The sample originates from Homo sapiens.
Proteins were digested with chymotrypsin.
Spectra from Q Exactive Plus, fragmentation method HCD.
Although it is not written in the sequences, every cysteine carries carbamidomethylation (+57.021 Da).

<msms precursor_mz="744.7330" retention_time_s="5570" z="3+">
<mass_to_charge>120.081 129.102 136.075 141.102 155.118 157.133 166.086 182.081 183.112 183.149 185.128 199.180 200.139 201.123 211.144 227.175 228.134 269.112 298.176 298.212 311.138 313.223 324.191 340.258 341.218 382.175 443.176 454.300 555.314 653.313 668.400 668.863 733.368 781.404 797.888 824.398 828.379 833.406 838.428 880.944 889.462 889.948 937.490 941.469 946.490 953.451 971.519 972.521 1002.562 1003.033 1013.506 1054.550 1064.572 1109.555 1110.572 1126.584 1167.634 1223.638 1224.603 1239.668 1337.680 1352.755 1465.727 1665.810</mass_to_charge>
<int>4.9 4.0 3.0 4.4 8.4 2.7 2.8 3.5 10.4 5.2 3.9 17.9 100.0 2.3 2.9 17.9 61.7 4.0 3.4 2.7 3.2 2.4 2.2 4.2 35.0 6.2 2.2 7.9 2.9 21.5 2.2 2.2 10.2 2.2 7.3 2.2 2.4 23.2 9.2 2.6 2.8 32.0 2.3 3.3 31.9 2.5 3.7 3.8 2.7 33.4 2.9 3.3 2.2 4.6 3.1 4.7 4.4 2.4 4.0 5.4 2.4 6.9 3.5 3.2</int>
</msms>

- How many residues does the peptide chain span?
  Number of residues: 21.

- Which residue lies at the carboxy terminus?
  Tyrosine, i.e. Y.

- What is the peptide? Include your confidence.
  NIIIIAEGAIDRN[Deamidated]GKPISSSY [0.99]

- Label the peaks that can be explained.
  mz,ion
136.075,Imm-Y
157.133,internal IA-CO
182.081,y1
183.112,internal IS-H2O
183.149,internal PI-CO
185.128,internal IA
199.180,internal II-CO
200.139,a2
201.123,internal IS
211.144,internal PI
227.175,internal II
228.134,b2
269.112,y2
298.176,internal PIS
298.212,internal IIA
313.223,a3
324.191,b3-NH3
340.258,internal III
341.218,b3
443.176,y4
454.300,b4
653.313,y6
733.368,y14 2+
781.404,y7
797.888,y15 2+
824.398,y16-H2O 2+
833.406,y16 2+
838.428,y8
880.944,y17-H2O 2+
889.948,y17 2+
937.490,y18-H2O 2+
946.490,y18 2+
953.451,y9
1003.033,y19 2+
1109.555,y10
1465.727,y14
1665.810,y16

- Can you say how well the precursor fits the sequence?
  -1.2 ppm, based on a calculated m/z of 744.7339.

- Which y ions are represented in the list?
  y1, y2, y4, y6, y7, y8, y9, y10, y14, y15, y16, y17, y18 and y19.

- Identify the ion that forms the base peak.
  The peak at m/z 200.139 belongs to a2, i.e. the first 2 residues (NI), charge 1+, minus CO.